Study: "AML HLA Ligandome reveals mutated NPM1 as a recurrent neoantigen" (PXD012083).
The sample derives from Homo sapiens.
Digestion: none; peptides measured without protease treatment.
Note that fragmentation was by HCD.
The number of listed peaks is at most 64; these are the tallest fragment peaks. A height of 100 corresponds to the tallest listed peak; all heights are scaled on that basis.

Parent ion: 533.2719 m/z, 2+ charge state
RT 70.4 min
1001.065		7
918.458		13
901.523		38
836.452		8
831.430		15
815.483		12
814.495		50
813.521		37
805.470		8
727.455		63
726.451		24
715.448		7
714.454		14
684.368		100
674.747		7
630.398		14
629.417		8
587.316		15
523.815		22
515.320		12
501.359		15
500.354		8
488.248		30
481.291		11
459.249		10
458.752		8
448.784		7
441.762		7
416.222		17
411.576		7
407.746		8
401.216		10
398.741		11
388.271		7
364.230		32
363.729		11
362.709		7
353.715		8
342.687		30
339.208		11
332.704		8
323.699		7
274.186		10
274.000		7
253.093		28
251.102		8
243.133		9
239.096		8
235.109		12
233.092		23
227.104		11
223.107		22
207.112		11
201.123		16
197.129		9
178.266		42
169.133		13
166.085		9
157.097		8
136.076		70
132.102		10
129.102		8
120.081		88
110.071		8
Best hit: FSFPVSPER 99%
PTMs: none; Elemental formula: C50H72N12O14; Matched intensity: 28%; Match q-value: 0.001; Residues whose order the peaks leave open: F1-S2, P7-R9
Peak identities: 120.081 Imm-F, 207.112 a2, 235.109 b2, 342.687 y6 2+, 401.216 y3, 416.222 y7 2+, 488.248 y4, 587.316 y5, 684.368 y6, 831.430 y7